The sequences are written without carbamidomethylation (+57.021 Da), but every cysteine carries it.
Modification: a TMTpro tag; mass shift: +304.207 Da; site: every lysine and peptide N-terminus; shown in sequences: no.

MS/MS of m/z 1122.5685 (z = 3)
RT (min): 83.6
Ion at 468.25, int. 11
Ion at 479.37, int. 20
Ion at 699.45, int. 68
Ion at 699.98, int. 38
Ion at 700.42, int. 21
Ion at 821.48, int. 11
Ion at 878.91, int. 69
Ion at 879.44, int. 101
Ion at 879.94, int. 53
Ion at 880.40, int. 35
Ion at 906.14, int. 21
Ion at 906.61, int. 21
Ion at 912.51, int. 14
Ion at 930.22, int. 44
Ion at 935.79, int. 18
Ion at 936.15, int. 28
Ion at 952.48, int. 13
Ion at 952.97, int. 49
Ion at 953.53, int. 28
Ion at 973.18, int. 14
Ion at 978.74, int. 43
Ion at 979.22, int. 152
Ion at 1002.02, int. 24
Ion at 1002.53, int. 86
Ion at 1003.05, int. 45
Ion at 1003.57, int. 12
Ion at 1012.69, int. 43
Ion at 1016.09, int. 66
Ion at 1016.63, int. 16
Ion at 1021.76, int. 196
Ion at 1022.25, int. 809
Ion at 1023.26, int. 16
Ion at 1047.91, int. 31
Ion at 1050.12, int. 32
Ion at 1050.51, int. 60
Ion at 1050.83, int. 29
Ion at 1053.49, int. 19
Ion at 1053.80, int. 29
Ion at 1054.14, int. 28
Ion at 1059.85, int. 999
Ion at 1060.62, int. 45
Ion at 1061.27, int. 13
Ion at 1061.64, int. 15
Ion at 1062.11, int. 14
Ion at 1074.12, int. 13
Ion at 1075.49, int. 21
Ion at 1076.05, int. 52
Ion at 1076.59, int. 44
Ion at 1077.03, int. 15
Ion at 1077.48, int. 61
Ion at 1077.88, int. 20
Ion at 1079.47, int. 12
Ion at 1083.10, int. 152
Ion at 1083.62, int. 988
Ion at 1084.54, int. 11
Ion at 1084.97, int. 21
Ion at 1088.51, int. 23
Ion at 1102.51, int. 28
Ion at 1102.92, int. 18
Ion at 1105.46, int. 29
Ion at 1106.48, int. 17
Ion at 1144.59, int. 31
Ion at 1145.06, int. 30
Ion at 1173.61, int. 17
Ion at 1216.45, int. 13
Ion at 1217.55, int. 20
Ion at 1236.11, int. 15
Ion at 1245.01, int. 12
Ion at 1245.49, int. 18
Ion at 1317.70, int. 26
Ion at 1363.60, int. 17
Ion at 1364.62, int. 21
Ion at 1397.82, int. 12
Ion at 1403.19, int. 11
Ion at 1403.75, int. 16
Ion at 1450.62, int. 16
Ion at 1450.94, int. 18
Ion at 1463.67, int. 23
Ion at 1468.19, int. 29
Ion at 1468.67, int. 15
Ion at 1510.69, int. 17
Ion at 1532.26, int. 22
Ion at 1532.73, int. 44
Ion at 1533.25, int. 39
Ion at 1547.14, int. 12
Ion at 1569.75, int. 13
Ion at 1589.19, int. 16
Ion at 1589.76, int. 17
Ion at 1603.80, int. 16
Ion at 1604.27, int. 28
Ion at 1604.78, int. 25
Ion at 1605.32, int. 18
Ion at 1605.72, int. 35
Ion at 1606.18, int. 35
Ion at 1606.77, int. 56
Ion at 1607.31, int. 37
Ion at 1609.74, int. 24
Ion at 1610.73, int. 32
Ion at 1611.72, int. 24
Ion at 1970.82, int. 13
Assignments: 699.45 is b8++, 879.44 is b11++, 1002.53 is b13++, 1021.76 is b24+++, 1022.25 is y11, 1023.26 is y11 isotope, 1075.49 is b14++, 1083.10 is b26+++, 1609.74 is y16
Peptide call: YGKPAGSQPFDFVFHGGSGSTAEEIAT [99%]
Modified residues: only the fixed ones
Chemical formula: C140[13C]14H227N33[15N]4O47
Mass error: -0.7 ppm
Matched intensity: 25%
Backbone bonds with an ion: 7 of 26
Precursor neutral mass: 3364.684 Da

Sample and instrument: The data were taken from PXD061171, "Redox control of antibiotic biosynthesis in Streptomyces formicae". In terms of species, the sample is from Streptomyces formicae. Experimental condition: material: whole-cell biomass; medium: SFM agar; time: 5 days growth. Cleavage enzyme: trypsin. These are CID spectra acquired on Orbitrap Eclipse. Fragment m/z values are accurate only to about 0.5.